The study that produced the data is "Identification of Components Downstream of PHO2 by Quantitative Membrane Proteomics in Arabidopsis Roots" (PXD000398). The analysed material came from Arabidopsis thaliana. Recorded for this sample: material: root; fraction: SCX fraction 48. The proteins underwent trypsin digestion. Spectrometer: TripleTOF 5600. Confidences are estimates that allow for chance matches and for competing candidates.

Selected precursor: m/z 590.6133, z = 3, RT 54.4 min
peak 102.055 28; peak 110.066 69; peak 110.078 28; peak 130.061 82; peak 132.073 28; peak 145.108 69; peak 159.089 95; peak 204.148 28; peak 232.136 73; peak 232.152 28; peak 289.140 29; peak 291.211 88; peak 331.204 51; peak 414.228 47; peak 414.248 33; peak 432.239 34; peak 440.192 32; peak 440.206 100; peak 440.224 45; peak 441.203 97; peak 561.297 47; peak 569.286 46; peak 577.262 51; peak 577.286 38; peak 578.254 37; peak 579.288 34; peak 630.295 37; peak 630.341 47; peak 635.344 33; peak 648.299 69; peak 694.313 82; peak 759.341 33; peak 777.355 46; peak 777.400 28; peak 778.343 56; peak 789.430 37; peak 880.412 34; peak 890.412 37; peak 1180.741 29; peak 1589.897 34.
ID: [iTRAQ4plex]-SVTM[Oxidation]DWLEAHC[Methylthio]K[iTRAQ4plex]
P(correct): 99%
Elemental formula: C70[13C]6H120N18[15N]2O22S3
Calculated mass: 1768.8190 Da
Precursor error: -0.5 ppm
Intensity explained: 49%
Backbone bonds with an ion: 10 of 11
Measured neutral mass: 1768.818 Da
Order not fixed by the main ion series: T3-M4
Identified fragments:
peak 102.055 28 imm E; peak 110.066 69 n/a; peak 110.078 28 n/a; peak 130.061 82 n/a; peak 132.073 28 n/a; peak 145.108 69 tag ion; peak 159.089 95 imm W; peak 204.148 28 a1; peak 232.136 73 b1; peak 232.152 28 n/a; peak 289.140 29 y3²⁺; peak 291.211 88 y1; peak 331.204 51 b2; peak 414.228 47 n/a; peak 414.248 33 b3-H2O; peak 432.239 34 n/a; peak 440.192 32 n/a; peak 440.206 100 y2; peak 440.224 45 n/a; peak 441.203 97 n/a; peak 561.297 47 n/a; peak 569.286 46 n/a; peak 577.262 51 y3; peak 577.286 38 n/a; peak 578.254 37 n/a; peak 579.288 34 b4; peak 630.295 37 n/a; peak 630.341 47 n/a; peak 635.344 33 n/a; peak 648.299 69 y4; peak 694.313 82 b5; peak 759.341 33 y5-H2O; peak 777.355 46 y5; peak 777.400 28 n/a; peak 778.343 56 n/a; peak 789.430 37 n/a; peak 880.412 34 n/a; peak 890.412 37 y6; peak 1180.741 29 n/a; peak 1589.897 34 n/a.